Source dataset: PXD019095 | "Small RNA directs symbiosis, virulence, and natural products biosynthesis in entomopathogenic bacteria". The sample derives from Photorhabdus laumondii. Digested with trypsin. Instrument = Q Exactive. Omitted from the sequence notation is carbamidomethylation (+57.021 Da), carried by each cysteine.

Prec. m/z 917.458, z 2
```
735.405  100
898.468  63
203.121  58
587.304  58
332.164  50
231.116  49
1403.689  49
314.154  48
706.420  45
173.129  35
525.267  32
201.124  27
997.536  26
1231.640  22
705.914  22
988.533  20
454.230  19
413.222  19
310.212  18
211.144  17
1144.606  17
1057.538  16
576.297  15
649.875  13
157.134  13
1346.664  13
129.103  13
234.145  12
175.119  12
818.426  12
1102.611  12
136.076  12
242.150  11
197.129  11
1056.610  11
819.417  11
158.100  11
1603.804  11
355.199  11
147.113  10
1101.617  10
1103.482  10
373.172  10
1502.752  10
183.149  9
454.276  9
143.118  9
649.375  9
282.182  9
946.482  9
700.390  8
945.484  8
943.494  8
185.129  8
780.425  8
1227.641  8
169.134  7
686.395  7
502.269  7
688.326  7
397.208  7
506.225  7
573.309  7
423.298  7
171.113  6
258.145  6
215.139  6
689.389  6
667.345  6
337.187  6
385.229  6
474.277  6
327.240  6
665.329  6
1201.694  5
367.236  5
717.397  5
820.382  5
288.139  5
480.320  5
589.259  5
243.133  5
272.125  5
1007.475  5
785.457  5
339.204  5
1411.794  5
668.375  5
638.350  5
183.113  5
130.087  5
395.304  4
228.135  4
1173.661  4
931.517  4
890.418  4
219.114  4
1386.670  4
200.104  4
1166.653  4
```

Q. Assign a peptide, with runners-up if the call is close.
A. MVTVGN(+0.98)SFVYPIAGYSK, almost certain

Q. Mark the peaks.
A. 129.10: y1-H2O, 130.09: y1-NH3, 136.08: imm. Y, 147.11: y1, 157.13: internal IA-CO, 173.13: internal VT-CO, 183.11: internal VT-H2O, 183.15: internal PI-CO, 185.13: internal IA, 201.12: internal VT, 203.12: a2, 211.14: internal PI, 231.12: b2, 234.15: y2, 242.15: internal IAG, 258.15: internal TVG, 272.13: internal VGN(+0.98), 282.18: internal PIA, 314.15: b3-H2O, 332.16: b3, 339.20: internal PIAG, 373.17: internal TVGN(+0.98), 397.21: y3, 413.22: b4-H2O, 454.23: y4, 502.27: internal PIAGY, 525.27: y5, 638.35: y6, 665.33: y12-NH3++, 717.40: y7-H2O, 735.41: y7, 898.47: y8, 997.54: y9, 1144.61: y10, 1231.64: y11, 1346.66: y12, 1386.67: y13-NH3, 1403.69: y13, 1502.75: y14, 1603.80: y15

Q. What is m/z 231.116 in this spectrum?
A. The peak at m/z 231.116 is assigned to b2, which represents the first 2 residues (MV), charge 1+.

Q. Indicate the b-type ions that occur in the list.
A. b2 and b3.

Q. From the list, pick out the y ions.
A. y1, y2, y3, y4, y5, y6, y7, y8, y9, y10, y11, y12, y13, y14 and y15.

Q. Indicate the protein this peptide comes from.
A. Lipoprotein (GPY51_13010, A0A6L9JT83), residues 103 to 119.